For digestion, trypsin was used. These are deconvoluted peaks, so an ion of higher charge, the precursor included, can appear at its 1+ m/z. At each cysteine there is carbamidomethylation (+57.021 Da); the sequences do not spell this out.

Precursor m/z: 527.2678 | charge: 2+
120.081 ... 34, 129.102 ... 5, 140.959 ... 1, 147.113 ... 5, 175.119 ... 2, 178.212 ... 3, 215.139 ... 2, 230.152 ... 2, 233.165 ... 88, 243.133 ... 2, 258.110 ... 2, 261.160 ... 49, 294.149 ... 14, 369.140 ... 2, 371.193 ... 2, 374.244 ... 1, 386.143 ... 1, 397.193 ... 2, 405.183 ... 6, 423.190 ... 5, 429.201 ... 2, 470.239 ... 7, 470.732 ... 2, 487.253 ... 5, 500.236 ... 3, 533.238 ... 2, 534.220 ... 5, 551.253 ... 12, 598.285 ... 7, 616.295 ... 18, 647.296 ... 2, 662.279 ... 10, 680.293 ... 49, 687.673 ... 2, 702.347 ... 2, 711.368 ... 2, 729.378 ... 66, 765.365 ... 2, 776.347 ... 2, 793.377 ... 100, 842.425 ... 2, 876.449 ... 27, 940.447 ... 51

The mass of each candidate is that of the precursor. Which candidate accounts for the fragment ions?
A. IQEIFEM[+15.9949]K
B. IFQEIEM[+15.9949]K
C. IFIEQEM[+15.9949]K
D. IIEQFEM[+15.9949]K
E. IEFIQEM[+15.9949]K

Option C, IFIEQEM[+15.9949]K. Matches among the b and y ions: 6 for A, 8 for B, 11 for C, 5 for D and 7 for E.

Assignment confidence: 99%
Interpreted peaks: y6 = 793.38, a2 = 233.17, y6-CH4SO = 729.38, y7 = 940.45, b2 = 261.16, y5 = 680.29, immonium F = 120.08, y7-CH4SO = 876.45, y5-CH4SO = 616.30, y2 = 294.15, y4 = 551.25, y5-H2O = 662.28, y3-H2O = 405.18, y4-NH3 = 534.22, y3 = 423.19, y4-CH4SO = 487.25, y1 = 147.11, y1-H2O = 129.10, int IEQE = 500.24, int IEQ = 371.19, y2-CH4SO = 230.15, int IE = 243.13, y7 2+ = 470.73, y4-H2O = 533.24, y6-NH3 = 776.35, int EQ = 258.11, int IE-CO = 215.14, y6 2+ = 397.19, b3 = 374.24